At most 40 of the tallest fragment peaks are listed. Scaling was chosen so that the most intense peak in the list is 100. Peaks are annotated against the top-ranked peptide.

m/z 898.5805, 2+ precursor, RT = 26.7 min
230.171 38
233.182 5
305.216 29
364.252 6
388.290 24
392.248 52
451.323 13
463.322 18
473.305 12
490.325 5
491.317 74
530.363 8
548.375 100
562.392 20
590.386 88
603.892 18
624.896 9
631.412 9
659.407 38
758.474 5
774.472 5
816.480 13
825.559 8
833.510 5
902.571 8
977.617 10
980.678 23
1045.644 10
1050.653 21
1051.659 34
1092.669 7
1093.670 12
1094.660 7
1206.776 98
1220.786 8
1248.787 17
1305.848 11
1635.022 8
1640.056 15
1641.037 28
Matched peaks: 451.323 y1+, 548.375 y2+, 980.678 y3+, 1206.776 y5+, 603.892 y5++, 1305.848 y6+, 392.248 b1+, 491.317 b2+, 590.386 b3+, 816.480 b5+, 1248.787 b6+, 624.896 b6++, 530.363 y2-H2O+, 473.305 b2-H2O+, 364.252 a1+, 463.322 a2+, 562.392 a3+, 1220.786 a6+, 659.407 int. PEK[TMTpro], 758.474 int. VPEK[TMTpro], 305.216 whole tag
ID: [TMTpro]-SVVPEK[TMTpro]PK[TMTpro]
Reliability: high
Molecular formula: C64[13C]21H145N13[15N]6O21 | Bond coverage: 6 of 7 | Protein's organism: Mus musculus

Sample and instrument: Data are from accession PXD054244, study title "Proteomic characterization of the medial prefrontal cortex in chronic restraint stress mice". Sample species: Mus musculus. Experimental condition: material: medial prefrontal cortex. Proteolysis: trypsin. Instrument = Orbitrap Fusion Lumos.